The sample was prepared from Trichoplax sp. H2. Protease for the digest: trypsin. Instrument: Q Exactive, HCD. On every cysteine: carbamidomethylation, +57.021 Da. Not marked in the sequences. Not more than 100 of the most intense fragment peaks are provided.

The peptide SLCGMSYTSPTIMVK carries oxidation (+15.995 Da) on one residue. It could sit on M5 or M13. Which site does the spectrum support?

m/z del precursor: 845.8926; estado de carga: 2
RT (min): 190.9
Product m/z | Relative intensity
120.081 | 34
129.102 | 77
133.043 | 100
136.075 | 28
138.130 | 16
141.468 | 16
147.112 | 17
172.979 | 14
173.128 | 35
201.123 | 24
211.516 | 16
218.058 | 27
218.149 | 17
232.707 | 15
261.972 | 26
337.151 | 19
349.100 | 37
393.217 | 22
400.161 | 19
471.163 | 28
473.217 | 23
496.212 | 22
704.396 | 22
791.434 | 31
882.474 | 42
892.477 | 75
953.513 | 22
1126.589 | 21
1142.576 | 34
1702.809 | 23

Judged by y7 at 791.434, y8 at 892.477 and y10 at 1142.576, the fit is to M13 and not to M5. SLCGMSYTSPTIM(ox)VK, modified at M13.

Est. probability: 0.99
Peaks accounted for:
* 147.112 = y1
* 393.217 = y3
* 704.396 = y6
* 791.434 = y7
* 892.477 = y8
* 1142.576 = y10
* 201.123 = b2
* 129.102 = y1-H2O
* 400.161 = b4-H2O
* 173.128 = a2
* 349.100 = int(CGM)
* 133.043 = immonium C(cam)
* 136.075 = immonium Y